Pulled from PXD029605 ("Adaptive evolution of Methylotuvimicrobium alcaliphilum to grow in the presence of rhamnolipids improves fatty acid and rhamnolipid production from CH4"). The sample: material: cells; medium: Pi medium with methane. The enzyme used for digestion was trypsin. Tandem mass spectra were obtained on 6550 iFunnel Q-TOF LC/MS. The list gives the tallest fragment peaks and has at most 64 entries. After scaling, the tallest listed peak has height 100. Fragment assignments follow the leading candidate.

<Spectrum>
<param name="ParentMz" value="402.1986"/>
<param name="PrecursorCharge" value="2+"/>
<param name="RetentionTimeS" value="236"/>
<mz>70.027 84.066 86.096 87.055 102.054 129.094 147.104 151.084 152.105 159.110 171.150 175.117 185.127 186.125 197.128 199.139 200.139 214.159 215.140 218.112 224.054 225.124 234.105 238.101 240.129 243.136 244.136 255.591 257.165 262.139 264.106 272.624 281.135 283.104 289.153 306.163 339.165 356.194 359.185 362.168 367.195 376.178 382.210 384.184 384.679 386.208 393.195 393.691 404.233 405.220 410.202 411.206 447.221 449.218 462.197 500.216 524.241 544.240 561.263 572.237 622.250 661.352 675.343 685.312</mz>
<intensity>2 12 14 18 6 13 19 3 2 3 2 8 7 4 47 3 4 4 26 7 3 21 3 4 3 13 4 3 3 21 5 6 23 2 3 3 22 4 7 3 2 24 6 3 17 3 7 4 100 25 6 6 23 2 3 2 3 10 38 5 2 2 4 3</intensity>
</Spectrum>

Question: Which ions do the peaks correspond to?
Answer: [(86.10, "L/I immonium"), (87.06, "N immonium"), (102.05, "a_1"), (215.14, "a_2"), (225.12, "b_2-H2O"), (243.14, "b_2"), (262.14, "y_2"), (272.62, "y_5-NH3++"), (281.14, "y_5++"), (339.17, "b_3-H2O"), (376.18, "y_3"), (393.20, "precursor-H2O++"), (393.69, "precursor-NH3++"), (410.20, "b_4-H2O"), (447.22, "y_4"), (524.24, "b_5-H2O"), (544.24, "y_5-NH3"), (561.26, "y_5")]

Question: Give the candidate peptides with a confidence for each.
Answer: EINANDK
Estimated confidence: 0.95
Runners-up: nothing close

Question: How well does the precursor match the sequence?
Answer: Taking 402.1983 as the calculated m/z, the error equals +0.7 ppm.

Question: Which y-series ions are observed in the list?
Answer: y2, y3, y4 and y5.